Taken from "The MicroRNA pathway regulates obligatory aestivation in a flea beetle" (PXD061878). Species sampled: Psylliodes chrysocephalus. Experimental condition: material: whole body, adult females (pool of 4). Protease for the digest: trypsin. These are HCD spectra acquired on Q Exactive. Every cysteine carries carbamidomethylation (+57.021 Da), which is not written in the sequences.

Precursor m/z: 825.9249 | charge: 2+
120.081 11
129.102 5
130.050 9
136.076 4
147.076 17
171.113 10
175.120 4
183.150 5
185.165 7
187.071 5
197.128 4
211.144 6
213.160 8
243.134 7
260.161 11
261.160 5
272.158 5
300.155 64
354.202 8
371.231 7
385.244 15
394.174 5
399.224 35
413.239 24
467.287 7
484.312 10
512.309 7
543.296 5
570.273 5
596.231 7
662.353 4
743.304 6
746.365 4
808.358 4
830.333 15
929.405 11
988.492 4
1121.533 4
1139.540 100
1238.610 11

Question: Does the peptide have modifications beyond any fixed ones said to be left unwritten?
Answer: None to report.

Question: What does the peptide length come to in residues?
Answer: Its length is 15 residues.

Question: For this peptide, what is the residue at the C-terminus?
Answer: Lysine, K.

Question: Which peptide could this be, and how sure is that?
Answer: IGEIVPIVSFSDCSK
Match probability: 99%
Not ruled out: -

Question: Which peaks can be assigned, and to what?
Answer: 120.081 is immonium F, 129.102 is y_1-H2O, 171.113 is b_2, 183.150 is int(PI-CO), 185.165 is int(IV-CO), 187.071 is int(GE), 197.128 is int(VP), 211.144 is int(PI), 213.160 is int(IV), 243.134 is int(EI), 272.158 is a_3, 300.155 is b_3, 385.244 is a_4, 394.174 is y_3, 399.224 is int(GEIV), 413.239 is b_4, 484.312 is a_5, 512.309 is b_5, 570.273 is y_10^2+, 596.231 is y_5, 743.304 is y_6, 830.333 is y_7, 929.405 is y_8, 1121.533 is y_10-H2O, 1139.540 is y_10, 1238.610 is y_11

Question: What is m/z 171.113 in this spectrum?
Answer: m/z 171.113 is b_2: the first 2 residues (IG), charge 1+.

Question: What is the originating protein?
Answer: nucleoside diphosphate phosphatase (PSYICH_LOCUS5833, A0A9P0CRR2), residues 339 to 353.

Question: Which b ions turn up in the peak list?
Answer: b2, b3, b4 and b5.

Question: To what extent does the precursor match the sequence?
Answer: We calculate m/z 825.9240, so the error is +1.1 ppm.